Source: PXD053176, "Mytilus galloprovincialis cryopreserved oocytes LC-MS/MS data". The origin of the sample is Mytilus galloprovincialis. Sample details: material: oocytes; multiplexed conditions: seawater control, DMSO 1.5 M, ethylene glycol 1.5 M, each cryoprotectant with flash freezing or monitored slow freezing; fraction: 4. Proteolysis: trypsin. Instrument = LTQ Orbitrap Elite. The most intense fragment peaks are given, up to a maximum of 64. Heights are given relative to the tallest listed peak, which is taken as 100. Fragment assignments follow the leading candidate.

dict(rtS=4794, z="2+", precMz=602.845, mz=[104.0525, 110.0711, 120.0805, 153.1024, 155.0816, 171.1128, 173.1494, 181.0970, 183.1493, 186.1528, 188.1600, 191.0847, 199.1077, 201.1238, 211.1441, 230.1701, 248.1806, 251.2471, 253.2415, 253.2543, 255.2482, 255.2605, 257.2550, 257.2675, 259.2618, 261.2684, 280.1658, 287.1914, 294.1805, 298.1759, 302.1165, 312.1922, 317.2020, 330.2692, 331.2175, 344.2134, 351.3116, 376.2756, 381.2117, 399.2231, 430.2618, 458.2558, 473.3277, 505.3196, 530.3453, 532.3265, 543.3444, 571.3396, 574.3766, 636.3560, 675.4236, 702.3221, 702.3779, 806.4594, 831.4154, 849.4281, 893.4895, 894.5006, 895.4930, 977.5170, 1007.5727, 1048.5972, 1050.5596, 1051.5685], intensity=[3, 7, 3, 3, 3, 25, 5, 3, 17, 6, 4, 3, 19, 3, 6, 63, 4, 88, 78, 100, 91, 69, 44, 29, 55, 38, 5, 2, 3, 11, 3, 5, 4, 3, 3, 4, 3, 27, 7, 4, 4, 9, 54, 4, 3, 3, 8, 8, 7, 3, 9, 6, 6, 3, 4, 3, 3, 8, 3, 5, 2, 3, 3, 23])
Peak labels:
376.2756	y1 +K(+229.16)
473.3277	y2 +P
574.3766	y3 +T
675.4236	y4 +T
806.4594	y5 +M
893.4895	y6 +S
199.1077	b2 +TP
312.1922	b3 +L
399.2231	b4 +S
181.0970	b2-H2O
294.1805	b3-H2O
381.2117	b4-H2O
171.1128	a2
104.0525	M immonium
230.1701	tag ion
Proposed peptide: TPLSMTTPK(+229.16)
Certainty: very strong, 99%
Formula: C50[13C]4H94N11[15N]O16S | Theoretical neutral mass: 1203.6736 Da | Backbone bonds with an ion: 7 of 8 | Protein match: Obscurin-RhoGEF (MGAL_10B050380, A0A8B6D3Z8)